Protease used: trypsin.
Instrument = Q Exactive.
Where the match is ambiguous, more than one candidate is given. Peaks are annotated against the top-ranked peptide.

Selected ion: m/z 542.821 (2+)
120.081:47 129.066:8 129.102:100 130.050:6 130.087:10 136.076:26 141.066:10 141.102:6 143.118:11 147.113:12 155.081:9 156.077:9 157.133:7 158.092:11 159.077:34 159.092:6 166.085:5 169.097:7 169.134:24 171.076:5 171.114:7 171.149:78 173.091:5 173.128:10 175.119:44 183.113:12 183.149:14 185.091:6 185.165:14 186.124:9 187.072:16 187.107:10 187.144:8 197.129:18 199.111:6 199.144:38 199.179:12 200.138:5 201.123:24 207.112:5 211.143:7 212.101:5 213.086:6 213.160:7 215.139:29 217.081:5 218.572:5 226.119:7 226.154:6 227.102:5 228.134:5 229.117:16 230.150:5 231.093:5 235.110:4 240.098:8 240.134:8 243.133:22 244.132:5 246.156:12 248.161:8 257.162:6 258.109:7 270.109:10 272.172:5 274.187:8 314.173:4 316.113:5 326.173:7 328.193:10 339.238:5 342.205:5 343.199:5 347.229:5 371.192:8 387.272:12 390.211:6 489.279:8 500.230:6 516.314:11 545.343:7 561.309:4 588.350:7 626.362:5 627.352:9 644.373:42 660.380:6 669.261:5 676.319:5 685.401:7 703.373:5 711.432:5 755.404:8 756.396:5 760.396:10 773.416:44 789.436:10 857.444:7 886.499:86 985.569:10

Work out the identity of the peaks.
175.119 → y1+ +R
274.187 → y2+ +V
387.272 → y3+ +L
516.314 → y4+ +E
644.373 → y5+ +Q
773.416 → y6+ +E
886.499 → y7+ +L
985.569 → y8+ +V
199.144 → b2+ +VV
158.092 → y1-NH3+
257.162 → y2-NH3+
626.362 → y5-H2O+
627.352 → y5-NH3+
314.173 → y5-NH3++
755.404 → y6-H2O+
756.396 → y6-NH3+
171.149 → a2+
342.205 → internal VLE
371.192 → internal LEQ

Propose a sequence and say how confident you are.
VVLEQELVR - 99%

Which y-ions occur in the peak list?
y1, y2, y3, y4, y5, y6, y7 and y8.

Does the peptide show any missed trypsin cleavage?
None present.

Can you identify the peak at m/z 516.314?
m/z: 516.314 | Ion: y4+ | Description: the last 4 residues (ELVR), charge 1+

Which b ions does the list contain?
b2.